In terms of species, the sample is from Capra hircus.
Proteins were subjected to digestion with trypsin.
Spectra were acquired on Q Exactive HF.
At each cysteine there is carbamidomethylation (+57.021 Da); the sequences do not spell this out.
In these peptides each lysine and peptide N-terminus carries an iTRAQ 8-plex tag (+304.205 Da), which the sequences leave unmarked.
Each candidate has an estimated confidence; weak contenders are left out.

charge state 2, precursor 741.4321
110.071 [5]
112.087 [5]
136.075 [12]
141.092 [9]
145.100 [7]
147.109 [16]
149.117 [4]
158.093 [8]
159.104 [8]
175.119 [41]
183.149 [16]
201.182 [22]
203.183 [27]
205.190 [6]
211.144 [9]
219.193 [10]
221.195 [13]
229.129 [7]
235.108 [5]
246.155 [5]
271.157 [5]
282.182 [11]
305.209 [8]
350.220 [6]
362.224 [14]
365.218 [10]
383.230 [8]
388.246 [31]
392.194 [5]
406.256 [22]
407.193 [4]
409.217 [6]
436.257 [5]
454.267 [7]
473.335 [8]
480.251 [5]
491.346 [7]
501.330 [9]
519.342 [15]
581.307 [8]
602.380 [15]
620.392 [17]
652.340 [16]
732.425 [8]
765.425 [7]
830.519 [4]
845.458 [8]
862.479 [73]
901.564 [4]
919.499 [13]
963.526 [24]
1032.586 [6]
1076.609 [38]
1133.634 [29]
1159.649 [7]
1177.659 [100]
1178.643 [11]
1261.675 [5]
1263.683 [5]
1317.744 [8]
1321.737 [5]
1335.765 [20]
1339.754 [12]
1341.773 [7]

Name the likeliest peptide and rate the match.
{"TLTPIATAYAR": "almost certain, 99%"}

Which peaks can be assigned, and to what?
862.48 (y8); 175.12 (y1); 1076.61 (y10); 963.53 (y9); 406.26 (b1); 620.39 (b3); 652.34 (y6); 183.15 (PI-CO internal); 519.34 (b2); 602.38 (b3-H2O); 136.08 (Y immonium); 282.18 (PIA internal); 211.14 (PI internal); 501.33 (b2-H2O); 158.09 (y1-NH3); 732.43 (p-H2O(2+)); 581.31 (y5); 845.46 (y8-NH3); 383.23 (TPIA internal); 765.43 (y7); 491.35 (a2); 229.13 (y2-NH3); 454.27 (PIATA internal); 409.22 (y3); 392.19 (y3-NH3); 112.09 (R-NH3 immonium); 246.16 (y2); 235.11 (AY internal); 480.25 (y4); 407.19 (ATAY internal); 901.56 (b6); 830.52 (b5)

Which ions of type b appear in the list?
b1, b2, b3, b5 and b6.